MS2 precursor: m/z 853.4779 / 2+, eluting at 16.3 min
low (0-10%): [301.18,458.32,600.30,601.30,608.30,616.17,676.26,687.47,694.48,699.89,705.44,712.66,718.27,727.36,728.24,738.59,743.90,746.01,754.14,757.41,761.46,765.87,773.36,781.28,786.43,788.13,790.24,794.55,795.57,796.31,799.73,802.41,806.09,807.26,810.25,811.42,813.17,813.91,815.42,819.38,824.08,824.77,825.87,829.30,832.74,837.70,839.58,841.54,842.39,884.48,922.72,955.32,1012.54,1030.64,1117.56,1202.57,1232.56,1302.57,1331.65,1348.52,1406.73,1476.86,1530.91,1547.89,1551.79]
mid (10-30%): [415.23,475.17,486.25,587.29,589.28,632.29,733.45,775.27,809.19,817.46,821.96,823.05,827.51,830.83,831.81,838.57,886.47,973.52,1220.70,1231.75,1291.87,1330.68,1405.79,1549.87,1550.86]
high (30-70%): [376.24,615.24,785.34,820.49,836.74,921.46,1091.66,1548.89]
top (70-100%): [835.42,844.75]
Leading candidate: [TMT6plex]-ANAEK[Acetyl]TSGSNVK[TMT6plex]
Match confidence: 99%
Modifications: a TMT 6/10/11-plex tag on the N-terminus, acetylation on K5 and a TMT 6/10/11-plex tag on K12
Molecular formula: C66[13C]8H126N18[15N]2O25
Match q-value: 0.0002
From protein: ATP synthase F(1) complex subunit epsilon, mitochondrial (ATP5F1E, P56381)
Protein positions: 33-44
Organism: Homo sapiens
Residues the ladder does not order: none
Fragment matches:
m/z 376.24: y1
m/z 589.28: y3
m/z 676.26: y4
m/z 733.45: y5
m/z 820.49: y6
m/z 921.46: y7
m/z 1091.66: y8
m/z 1220.70: y9
m/z 1405.79: y11
m/z 301.18: b1
m/z 415.23: b2
m/z 486.25: b3
m/z 615.24: b4
m/z 785.34: b5
m/z 886.47: b6
m/z 973.52: b7
m/z 1030.64: b8
m/z 1117.56: b9
m/z 1231.75: b10
m/z 1330.68: b11
m/z 802.41: y6-H2O
m/z 1202.57: y9-H2O
m/z 1012.54: b8-H2O
m/z 587.29: a4
m/z 757.41: a5
m/z 844.75: parent-H2O^2+
m/z 616.17: b4 13C
m/z 786.43: b5 13C
m/z 1232.56: b10 13C
m/z 1331.65: b11 13C
m/z 1406.73: y11 13C

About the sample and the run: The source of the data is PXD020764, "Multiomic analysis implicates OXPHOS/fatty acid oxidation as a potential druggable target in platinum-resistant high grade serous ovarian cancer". Sample from Homo sapiens. Paired high grade serous ovarian cancer cell lines taken from three patients before and after acquiring platinum resistance were treated with carboplatin (8 and 24 hours) or vehicle, in biological triplicate, and profiled by multiomics to find pathways linked to resistance. These runs are the acetylome of the cell lines, multiplexed as six TMT-10plex groups, each with a pooled bridge channel. Recorded for this sample: material: cells; health: high grade serous ovarian cancer; extract: acetyl-lysine peptide enrichment (acetylome); multiplexed conditions: cell line pairs (platinum-sensitive and resistant), carboplatin 8 h, 24 h or vehicle, plus bridge channel. Proteins were subjected to digestion with trypsin. Instrument: Orbitrap Fusion (fragmentation by CID). MS2 resolution: low (0.5 m/z tolerance).